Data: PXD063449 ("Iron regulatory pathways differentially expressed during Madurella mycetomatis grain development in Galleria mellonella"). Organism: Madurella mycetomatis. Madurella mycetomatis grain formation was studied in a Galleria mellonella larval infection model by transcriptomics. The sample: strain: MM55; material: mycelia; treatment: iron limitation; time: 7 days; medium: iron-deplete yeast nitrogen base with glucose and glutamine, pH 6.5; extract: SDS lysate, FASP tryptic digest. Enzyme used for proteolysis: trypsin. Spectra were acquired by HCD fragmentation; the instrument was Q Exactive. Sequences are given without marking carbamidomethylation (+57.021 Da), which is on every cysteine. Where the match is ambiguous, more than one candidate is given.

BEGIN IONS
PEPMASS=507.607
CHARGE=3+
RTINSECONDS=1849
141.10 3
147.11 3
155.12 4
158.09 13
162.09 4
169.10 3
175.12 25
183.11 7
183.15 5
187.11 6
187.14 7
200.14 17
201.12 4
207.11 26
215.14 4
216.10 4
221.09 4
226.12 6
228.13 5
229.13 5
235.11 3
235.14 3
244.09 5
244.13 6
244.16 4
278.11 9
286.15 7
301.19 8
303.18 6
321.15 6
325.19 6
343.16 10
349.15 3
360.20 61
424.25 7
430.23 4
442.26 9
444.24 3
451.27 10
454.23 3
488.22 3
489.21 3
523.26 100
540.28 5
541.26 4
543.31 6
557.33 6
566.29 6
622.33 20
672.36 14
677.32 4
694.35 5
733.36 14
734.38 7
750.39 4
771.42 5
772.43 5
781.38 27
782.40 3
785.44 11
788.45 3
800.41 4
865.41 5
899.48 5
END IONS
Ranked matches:
- VDKVTLDQVYGGAR: 99%
Modifications: none | Formula: C66H109N19O22 | Calculated mass: 1519.7995 Da | Share of listed intensity explained: 65% | Organism: Madurella mycetomatis | Precursor neutral mass: 1519.799 Da | Termini: one end was not made by the enzyme | Order not shown by the fragments: V1-V4, G12-A13
Annotated peaks: y1-17 = 158.09, y1 = 175.12, int. VT-18 = 183.11, a2 = 187.11, int. TL-28 = 187.14, int. QV-28 = 200.14, int. VT = 201.12, int. TL = 215.14, int. DQ-28 = 216.10, int. YG = 221.09, int. QV = 228.13, y2-17 = 229.13, int. DQ = 244.09, int. DK = 244.13, int. YGG = 278.11, y3-17 = 286.15, y3 = 303.18, b3-18 = 325.19, int. YGGA = 349.15, y4 = 360.20, b4-18 = 424.25, b4 = 442.26, int. DKVT = 444.24, y5 = 523.26, y10^2 = 540.28, b5 = 543.31, y6 = 622.33, y7-17 = 733.36, y7 = 750.39, b7 = 771.42, y8 = 865.41, b8 = 899.48